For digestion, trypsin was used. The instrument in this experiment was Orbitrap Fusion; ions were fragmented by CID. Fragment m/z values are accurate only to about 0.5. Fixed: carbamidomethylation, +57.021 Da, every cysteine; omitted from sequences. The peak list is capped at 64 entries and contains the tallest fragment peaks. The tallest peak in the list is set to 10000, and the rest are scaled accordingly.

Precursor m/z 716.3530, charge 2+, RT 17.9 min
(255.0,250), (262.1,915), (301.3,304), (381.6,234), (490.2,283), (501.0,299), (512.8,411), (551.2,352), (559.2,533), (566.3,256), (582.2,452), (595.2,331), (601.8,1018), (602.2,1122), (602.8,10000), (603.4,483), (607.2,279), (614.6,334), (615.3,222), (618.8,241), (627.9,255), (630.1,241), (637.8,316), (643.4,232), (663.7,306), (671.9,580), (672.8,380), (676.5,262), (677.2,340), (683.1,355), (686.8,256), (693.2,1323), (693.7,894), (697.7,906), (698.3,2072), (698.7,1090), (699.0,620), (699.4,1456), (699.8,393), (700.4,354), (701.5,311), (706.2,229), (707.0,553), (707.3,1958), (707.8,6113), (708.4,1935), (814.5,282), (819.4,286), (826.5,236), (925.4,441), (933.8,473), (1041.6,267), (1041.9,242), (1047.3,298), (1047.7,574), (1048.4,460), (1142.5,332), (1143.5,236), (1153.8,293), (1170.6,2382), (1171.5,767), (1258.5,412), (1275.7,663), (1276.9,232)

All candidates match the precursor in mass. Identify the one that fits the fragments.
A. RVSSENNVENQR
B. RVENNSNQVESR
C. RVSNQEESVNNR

B, RVENNSNQVESR.

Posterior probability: 99%
Annotated peaks: 262.1 -> y2 | 490.2 -> y4 | 707.8 -> precursor-H2O^2 | 814.5 -> b7 | 819.4 -> y7 | 1041.6 -> b9 | 1047.7 -> y9 | 1153.8 -> b10-NH3 | 1170.6 -> b10 | 1171.5 -> b10 iso1 | 1275.7 -> y11 | 1276.9 -> y11 iso1